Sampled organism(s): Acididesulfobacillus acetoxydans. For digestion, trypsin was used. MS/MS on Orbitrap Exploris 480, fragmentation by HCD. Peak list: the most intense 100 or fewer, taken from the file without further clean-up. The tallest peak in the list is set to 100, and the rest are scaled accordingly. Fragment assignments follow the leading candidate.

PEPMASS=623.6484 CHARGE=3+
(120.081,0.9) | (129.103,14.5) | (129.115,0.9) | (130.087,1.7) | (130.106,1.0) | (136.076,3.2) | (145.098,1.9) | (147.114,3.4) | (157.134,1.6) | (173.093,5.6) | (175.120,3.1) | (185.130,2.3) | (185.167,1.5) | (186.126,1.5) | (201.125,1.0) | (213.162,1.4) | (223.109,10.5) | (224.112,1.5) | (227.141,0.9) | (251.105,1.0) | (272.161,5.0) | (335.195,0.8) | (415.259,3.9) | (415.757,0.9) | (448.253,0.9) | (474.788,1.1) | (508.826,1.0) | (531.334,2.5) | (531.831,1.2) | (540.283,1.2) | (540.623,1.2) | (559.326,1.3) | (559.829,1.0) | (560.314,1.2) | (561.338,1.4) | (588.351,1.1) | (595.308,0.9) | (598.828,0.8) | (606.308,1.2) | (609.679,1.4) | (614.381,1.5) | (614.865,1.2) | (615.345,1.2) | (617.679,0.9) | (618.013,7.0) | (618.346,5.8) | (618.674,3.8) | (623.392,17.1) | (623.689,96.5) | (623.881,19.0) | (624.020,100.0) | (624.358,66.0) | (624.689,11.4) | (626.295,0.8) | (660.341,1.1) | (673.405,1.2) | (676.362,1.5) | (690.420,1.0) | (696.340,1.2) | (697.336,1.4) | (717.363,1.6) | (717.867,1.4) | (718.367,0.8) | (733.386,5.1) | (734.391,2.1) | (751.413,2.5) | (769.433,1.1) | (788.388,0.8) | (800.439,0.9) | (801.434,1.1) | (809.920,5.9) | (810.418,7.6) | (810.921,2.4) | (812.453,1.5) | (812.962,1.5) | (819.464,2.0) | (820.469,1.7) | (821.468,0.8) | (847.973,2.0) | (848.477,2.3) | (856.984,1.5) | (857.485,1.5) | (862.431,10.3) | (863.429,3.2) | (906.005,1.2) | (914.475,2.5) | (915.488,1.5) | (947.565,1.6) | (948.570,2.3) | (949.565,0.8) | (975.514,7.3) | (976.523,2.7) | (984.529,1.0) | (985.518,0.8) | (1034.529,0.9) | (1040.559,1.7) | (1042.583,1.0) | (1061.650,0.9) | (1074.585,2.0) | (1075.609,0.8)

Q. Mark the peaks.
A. 147.11: y1 | 588.35: y5 | 751.41: y6 | 914.48: y7 | 1042.58: y8 | 717.36: y11++ | 809.92: y13++ | 540.28: y13+++ | 251.11: b2 | 129.10: y1-H2O | 130.09: y1-NH3 | 223.11: a2 | 120.08: imm. F | 136.08: imm. Y | 130.11: y1-H2O iso1 | 224.11: a2 iso1 | 540.62: y13+++ iso1 | 717.87: y11++ iso1 | 718.37: y11++ iso2 | 810.42: y13++ iso1 | 810.92: y13++ iso2

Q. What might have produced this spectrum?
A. SYGKDFEKYYQNAKK - 99%